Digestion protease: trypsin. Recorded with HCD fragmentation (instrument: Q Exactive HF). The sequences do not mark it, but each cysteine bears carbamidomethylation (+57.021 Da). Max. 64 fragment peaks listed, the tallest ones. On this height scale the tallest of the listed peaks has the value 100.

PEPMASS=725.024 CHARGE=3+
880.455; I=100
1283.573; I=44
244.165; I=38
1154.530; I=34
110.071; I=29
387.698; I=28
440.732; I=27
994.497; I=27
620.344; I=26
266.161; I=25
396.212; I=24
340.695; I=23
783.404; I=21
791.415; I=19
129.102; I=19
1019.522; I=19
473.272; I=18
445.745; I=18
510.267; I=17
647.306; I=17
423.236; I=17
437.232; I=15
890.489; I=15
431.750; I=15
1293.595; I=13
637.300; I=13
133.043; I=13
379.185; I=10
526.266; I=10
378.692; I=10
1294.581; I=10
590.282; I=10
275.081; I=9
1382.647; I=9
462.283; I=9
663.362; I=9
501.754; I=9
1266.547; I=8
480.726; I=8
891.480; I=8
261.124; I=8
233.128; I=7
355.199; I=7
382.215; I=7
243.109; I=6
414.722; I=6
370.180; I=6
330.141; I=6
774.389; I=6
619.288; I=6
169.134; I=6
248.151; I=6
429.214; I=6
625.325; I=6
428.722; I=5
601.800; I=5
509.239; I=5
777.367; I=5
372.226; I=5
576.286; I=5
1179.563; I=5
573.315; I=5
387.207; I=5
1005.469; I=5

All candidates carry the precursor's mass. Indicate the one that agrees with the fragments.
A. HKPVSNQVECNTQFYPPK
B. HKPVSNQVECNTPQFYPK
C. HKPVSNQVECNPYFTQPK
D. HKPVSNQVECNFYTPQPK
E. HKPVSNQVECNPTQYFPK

Option C: HKPVSNQVECNPYFTQPK. b and y ions that find a matching peak: 20 for A, 20 for B, 25 for C, 21 for D and 21 for E.

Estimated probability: 99%
Fragment ions: 110.071 is H immonium; 129.102 is y1-H2O; 133.043 is C(cam) immonium; 233.128 is PY-CO internal; 243.109 is NQ internal; 244.165 is y2; 248.151 is b2-H2O; 261.124 is PY internal; 266.161 is b2; 275.081 is CN internal; 330.141 is SNQ internal; 355.199 is y3-NH3; 372.226 is y3; 387.207 is b7-H2O^2+; 387.698 is b7-NH3^2+; 396.212 is b7^2+; 437.232 is b8-NH3^2+; 440.732 is y7^2+; 445.745 is b8^2+; 462.283 is b4; 473.272 is y4; 501.754 is b9-NH3^2+; 509.239 is PYFT internal; 510.267 is b9^2+; 526.266 is PVSNQ internal; 590.282 is b10^2+; 620.344 is y5; 637.300 is PYFTQ internal; 647.306 is b11^2+; 663.362 is b6; 774.389 is b7-NH3; 777.367 is b13^2+; 783.404 is y6; 791.415 is b7; 880.455 is y7; 890.489 is b8; 994.497 is y8; 1005.469 is b17-NH3^2+; 1019.522 is b9; 1154.530 is y9; 1179.563 is b10; 1266.547 is y10-NH3; 1283.573 is y10; 1293.595 is b11; 1382.647 is y11